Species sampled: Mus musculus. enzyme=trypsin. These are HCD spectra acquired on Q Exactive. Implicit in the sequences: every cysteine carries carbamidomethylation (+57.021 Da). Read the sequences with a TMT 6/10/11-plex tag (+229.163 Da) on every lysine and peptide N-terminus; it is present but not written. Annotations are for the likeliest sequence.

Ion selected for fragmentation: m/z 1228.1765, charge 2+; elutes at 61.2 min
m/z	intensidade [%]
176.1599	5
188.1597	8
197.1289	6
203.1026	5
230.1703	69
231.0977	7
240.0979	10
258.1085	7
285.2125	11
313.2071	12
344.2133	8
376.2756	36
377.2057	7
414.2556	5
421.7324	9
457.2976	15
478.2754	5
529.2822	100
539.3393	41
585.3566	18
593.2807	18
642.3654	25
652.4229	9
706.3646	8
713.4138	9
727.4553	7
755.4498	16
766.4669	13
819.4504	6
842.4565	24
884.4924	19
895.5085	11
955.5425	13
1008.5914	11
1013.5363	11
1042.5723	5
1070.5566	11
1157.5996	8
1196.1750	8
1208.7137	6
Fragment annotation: 376.28: y1 +K, 539.34: y2 +Y, 652.42: y3 +I, 766.47: y4 +N, 895.51: y5 +E, 1008.59: y6 +I, 1208.71: y8 +TV, 377.21: b1 +M(ox), 593.28: b3 +TD, 706.36: b4 +L, 819.45: b5 +L, 414.26: b2-CH4SO, 529.28: b3-CH4SO, 642.37: b4-CH4SO, 755.45: b5-CH4SO, 884.49: b6-CH4SO, 1013.54: b7-CH4SO, 1070.56: b8-CH4SO, 1196.18: precursor-CH4SO^2, 230.17: whole tag
Likeliest peptide: M(ox)TDLLEEGITVIENIYK
Confidence in the match: 0.99
Modifications: oxidation on M1 | Molecular formula: C104[13C]8H185N21[15N]2O35S | Calculated mass: 2454.3333 Da | Error: +2.1 ppm | Matched intensity: 69% | Precursor neutral mass: 2454.338 Da | Order not shown by the fragments: T2-D3, E6-I9, T10-V11